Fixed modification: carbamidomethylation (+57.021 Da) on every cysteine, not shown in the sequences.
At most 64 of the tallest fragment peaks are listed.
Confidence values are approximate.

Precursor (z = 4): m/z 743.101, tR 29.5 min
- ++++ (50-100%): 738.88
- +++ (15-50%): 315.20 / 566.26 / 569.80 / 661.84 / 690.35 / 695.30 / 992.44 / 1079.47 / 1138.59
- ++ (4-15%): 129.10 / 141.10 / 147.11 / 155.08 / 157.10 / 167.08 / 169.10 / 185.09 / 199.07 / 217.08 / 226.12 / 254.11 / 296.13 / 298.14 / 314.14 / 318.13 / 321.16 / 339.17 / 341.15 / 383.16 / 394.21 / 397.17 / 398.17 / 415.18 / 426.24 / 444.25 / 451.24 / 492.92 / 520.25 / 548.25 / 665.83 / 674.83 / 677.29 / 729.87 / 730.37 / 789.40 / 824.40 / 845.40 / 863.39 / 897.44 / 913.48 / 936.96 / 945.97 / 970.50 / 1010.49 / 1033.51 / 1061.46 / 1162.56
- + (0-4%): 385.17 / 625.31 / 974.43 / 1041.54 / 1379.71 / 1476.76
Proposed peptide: PAGPAGDEPAESPSETPGPSPAGPTRDEPAK (99%)
Elemental formula: C125H193N35O49 | Theoretical neutral mass: 2968.3686 Da | Matched intensity: 87% | From protein: Opioid growth factor receptor (OGFR, Q9NZT2) | Observed mass: 2968.375 Da
Annotation: {"147.11": "y1", "315.20": "y3", "444.25": "y4", "913.48": "y8", "970.50": "y9", "1041.54": "y10", "1138.59": "y11", "569.80": "y11^2+", "661.84": "y13^2+", "1379.71": "y14", "690.35": "y14^2+", "1476.76": "y15", "738.88": "y15^2+", "492.92": "y15^3+", "789.40": "y16^2+", "897.44": "y18^2+", "945.97": "y19^2+", "169.10": "b2", "226.12": "b3", "394.21": "b5", "566.26": "b7", "695.30": "b8", "863.39": "b10", "992.44": "b11", "1079.47": "b12", "129.10": "y1-H2O", "426.24": "y4-H2O", "729.87": "y15-H2O^2+", "730.37": "y15-NH3^2+", "936.96": "y19-H2O^2+", "548.25": "b7-H2O", "677.29": "b8-H2O", "974.43": "b11-H2O", "1061.46": "b12-H2O", "141.10": "a2", "155.08": "int GP", "157.10": "int SP-CO", "167.08": "int SP-H2O", "185.09": "int SP", "199.07": "int ES-H2O", "217.08": "int ES", "296.13": "int ESP-H2O", "298.14": "int EPA", "314.14": "int ESP", "318.13": "int SET", "339.17": "int PGPS", "341.15": "int PAGD", "385.17": "int PAES", "415.18": "int PSET"}

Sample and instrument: Species: Homo sapiens. Enzymatic digestion was performed using trypsin. Fragmentation technique: HCD.